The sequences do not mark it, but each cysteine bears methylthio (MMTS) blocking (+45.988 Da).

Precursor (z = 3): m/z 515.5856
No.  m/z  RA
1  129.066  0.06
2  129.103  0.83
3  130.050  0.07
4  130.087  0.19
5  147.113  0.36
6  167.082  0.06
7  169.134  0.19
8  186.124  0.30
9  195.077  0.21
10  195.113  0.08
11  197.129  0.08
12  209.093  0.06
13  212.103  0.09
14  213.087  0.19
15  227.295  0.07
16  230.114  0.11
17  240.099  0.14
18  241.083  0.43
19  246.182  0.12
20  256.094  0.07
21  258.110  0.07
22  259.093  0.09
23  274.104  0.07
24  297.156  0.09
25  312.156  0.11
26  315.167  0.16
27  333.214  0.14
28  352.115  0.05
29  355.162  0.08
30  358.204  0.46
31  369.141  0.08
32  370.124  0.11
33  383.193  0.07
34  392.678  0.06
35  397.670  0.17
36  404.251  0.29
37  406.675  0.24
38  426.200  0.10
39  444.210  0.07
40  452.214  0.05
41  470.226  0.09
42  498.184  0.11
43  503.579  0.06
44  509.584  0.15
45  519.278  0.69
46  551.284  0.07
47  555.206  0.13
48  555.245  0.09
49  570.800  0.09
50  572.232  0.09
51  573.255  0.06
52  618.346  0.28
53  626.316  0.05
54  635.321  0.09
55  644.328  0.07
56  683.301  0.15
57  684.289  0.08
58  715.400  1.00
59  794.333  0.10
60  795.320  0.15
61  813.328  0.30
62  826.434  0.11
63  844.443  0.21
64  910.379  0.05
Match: QEEEGKEPVDASVK - secure
Calculated monoisotopic mass: 1543.7366 Da; Source protein: Nucleolar protein 56 (At1g56110, A0A178WNA8); Protein positions: 433-446; Taxon: Arabidopsis thaliana; Measured neutral mass: 1543.735 Da
Peaks accounted for: 129.103 -> y1-H2O, 130.087 -> y1-NH3, 147.113 -> y1, 169.134 -> internal PV-CO, 186.124 -> internal GK, 197.129 -> internal PV, 230.114 -> a2, 240.099 -> b2-H2O, 241.083 -> b2-NH3, 246.182 -> y2, 256.094 -> internal DAS-H2O, 258.110 -> b2, 259.093 -> internal EE, 274.104 -> internal DAS, 297.156 -> internal EGK-H2O, 312.156 -> internal PVD, 315.167 -> internal EGK, 333.214 -> y3, 358.204 -> y7++, 369.141 -> b3-H2O, 370.124 -> b3-NH3, 383.193 -> internal PVDA, 404.251 -> y4, 406.675 -> b7-H2O++, 444.210 -> internal EEGK, 470.226 -> internal PVDAS, 498.184 -> b4-H2O, 509.584 -> precursor-H2O+++, 519.278 -> y5, 555.206 -> b5-H2O, 570.800 -> y11-H2O++, 618.346 -> y6, 635.321 -> y12-H2O++, 644.328 -> y12++, 683.301 -> b6-H2O, 684.289 -> b6-NH3, 715.400 -> y7, 813.328 -> b7-NH3, 826.434 -> y8-H2O, 844.443 -> y8, 910.379 -> b8-NH3

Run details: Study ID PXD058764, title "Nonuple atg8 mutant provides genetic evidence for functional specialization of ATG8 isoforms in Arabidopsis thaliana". Sample source (organism): Arabidopsis thaliana. Sample conditions: strain: Col-0; material: seedlings, 7-day-old; extract: streptavidin pull-down of biotinylated proteins, on-bead trypsin digest. Protease: trypsin. MS instrument: Orbitrap Exploris 480 | fragmentation: HCD.